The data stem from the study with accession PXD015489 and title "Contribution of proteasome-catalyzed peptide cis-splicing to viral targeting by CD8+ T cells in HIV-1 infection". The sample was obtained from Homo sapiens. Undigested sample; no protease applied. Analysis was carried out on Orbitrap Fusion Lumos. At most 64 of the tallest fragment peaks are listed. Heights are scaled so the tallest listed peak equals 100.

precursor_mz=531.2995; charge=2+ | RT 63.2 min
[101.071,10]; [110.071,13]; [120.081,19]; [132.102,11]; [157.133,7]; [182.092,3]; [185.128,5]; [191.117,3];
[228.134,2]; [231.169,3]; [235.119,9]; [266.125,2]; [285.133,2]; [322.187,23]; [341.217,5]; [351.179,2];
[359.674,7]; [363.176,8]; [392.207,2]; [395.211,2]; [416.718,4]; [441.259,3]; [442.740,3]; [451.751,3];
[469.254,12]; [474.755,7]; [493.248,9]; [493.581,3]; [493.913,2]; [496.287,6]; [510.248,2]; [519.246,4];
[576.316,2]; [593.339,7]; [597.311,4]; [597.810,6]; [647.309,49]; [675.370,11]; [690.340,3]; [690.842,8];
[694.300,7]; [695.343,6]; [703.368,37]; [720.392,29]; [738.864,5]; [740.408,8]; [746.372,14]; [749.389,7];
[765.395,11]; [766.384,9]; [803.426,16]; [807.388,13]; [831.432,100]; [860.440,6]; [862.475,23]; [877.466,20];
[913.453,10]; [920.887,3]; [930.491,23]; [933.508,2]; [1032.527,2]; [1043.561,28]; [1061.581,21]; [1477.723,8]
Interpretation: LAHFPHQVL
Chance of being right: 99%
Molecular formula: C51H76N14O11
Precursor mass error: +2.5 ppm
Share of listed intensity explained: 58%
Backbone bonds with an ion: 8 of 8
Stretches of unproven order: none
What each peak is: 132.102: y1; 231.169: y2; 496.287: y4; 593.339: y5; 740.408: y6; 877.466: y7; 474.755: y8^2; 185.128: b2; 322.187: b3; 469.254: b4; 703.368: b6; 831.432: b7; 930.491: b8; 341.217: y3-H2O; 576.316: y5-NH3; 860.440: y7-NH3; 157.133: a2; 441.259: a4; 675.370: a6; 803.426: a7; 1061.581: p; 228.134: internal QV; 235.119: internal PH; 266.125: internal HQ; 285.133: internal HF; 363.176: internal PHQ; 510.248: internal FPHQ; 519.246: internal HFPH; 101.071: immonium Q; 110.071: immonium H; 120.081: immonium F